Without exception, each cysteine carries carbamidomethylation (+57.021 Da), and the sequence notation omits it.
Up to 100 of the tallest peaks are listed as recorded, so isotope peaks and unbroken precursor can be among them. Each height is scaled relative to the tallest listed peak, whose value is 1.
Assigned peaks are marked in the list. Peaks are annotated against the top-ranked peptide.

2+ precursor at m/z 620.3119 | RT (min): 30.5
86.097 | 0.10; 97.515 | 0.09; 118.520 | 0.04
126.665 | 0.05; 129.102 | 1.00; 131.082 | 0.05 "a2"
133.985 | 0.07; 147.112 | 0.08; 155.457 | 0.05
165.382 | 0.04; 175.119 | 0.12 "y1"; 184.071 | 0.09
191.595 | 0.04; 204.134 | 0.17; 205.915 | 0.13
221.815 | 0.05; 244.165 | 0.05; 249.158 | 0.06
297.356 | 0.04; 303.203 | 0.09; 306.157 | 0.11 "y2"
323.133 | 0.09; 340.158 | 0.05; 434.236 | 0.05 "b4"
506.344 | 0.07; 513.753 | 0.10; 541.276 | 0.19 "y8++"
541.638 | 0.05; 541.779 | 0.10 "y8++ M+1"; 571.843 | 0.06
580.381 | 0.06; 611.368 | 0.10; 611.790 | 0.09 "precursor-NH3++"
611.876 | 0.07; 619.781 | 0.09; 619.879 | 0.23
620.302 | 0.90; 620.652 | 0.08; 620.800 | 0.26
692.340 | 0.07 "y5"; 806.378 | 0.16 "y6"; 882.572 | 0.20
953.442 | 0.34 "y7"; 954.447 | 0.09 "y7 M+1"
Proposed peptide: SAKFNEKEMR (confidence 99%)
PTMs: none; Theoretical neutral mass: 1238.6078 Da; Error: +1.2 ppm; Bonds covered: 6 of 9; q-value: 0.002; Protein match: 1-acyl-sn-glycerol-3-phosphate acyltransferase epsilon (AGPAT5, Q9NUQ2); Location: 144-153; Organism: Homo sapiens; Precursor neutral mass: 1238.609 Da; Residues whose order the peaks leave open: S1-A2, E6-E8

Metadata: The study's record names Homo sapiens and Mus musculus. The protein sample was treated with trypsin for digestion. The mass spectrometer was Q Exactive.